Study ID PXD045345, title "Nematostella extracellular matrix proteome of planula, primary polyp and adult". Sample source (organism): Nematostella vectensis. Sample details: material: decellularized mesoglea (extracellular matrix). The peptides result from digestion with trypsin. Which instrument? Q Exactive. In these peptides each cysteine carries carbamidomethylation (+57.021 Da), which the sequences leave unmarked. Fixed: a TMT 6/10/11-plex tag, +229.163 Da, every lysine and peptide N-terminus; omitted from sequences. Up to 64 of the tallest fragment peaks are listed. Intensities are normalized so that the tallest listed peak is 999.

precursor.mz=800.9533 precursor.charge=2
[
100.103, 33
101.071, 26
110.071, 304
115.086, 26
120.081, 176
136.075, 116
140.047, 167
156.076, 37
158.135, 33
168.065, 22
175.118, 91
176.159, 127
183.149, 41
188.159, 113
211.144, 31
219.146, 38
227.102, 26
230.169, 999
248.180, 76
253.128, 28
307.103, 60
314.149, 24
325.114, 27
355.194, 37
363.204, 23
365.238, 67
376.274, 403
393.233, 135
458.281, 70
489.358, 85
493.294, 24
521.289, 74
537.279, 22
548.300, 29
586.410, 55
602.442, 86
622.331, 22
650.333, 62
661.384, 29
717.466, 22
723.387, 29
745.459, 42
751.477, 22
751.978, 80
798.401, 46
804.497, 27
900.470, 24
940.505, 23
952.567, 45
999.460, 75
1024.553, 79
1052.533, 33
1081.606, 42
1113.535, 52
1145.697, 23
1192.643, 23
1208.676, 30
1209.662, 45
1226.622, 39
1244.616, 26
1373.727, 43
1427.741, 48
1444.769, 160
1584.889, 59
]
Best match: YQEFSDLLK
P(correct): 0.99
Also possible: nothing close
PTMs: only the fixed ones
Calculated monoisotopic mass: 1599.8914 Da
Precursor mass error: +0.4 ppm
Intensity explained: 48%
Fragment matches: 101.071 = imm(Q) | 120.081 = imm(F) | 136.075 = imm(Y) | 230.169 = cleaved tag | 365.238 = a1 | 376.274 = y1 | 393.233 = b1 | 489.358 = y2 | 493.294 = a2 | 521.289 = b2 | 602.442 = y3 | 650.333 = b3 | 717.466 = y4 | 804.497 = y5 | 999.460 = b6 | 1208.676 = y8